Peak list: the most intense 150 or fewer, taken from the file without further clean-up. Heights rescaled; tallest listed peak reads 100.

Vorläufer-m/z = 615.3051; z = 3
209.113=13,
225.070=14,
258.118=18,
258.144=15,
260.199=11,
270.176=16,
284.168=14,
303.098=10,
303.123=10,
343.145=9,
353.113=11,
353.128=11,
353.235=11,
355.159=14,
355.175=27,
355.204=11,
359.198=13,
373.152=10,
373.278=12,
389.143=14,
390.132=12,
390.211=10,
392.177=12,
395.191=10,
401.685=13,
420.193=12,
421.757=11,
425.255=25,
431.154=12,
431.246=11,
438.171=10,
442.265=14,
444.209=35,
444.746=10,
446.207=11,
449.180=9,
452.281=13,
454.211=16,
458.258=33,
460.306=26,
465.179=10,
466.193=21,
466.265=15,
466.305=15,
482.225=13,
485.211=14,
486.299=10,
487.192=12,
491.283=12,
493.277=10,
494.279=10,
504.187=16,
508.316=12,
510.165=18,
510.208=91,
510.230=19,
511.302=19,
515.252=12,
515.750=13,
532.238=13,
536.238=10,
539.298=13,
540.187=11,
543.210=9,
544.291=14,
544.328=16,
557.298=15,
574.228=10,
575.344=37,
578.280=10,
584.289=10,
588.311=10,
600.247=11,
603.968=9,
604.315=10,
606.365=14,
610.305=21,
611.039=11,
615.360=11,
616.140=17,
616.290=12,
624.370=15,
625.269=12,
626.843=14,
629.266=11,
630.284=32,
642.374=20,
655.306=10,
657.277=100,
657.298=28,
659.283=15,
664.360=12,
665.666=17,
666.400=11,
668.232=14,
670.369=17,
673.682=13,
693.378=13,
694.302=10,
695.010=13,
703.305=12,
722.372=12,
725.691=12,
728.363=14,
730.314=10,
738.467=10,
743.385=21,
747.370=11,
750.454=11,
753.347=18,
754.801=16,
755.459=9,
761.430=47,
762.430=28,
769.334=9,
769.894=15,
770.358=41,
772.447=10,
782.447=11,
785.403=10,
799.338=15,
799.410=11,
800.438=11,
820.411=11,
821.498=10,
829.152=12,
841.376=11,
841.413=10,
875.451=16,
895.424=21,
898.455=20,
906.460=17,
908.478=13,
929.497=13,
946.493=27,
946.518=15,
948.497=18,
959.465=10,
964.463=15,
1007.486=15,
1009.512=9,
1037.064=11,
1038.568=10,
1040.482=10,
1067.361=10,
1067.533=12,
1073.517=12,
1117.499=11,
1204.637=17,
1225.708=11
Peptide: HAWDFLQANWDSLIK
Estimated probability: 99%
Other contenders: none
Elemental formula: C87H122N22O23; Precursor error: -6.4 ppm; Intensity explained: 21%; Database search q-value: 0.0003
What each peak is:
260.199 → y2
373.278 → y3
460.306 → y4
575.344 → y5
761.430 → y6
875.451 → y7
946.493 → y8
510.208 → b4
657.277 → b5
770.358 → b6
373.152 → internal AWD
389.143 → internal WDS
449.180 → internal WDF
487.192 → internal ANWD
762.430 → y6 M+1

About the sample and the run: Sample details: extract: PBS wash with protease inhibitors. The digestion used trypsin. Instrument = timsTOF Pro.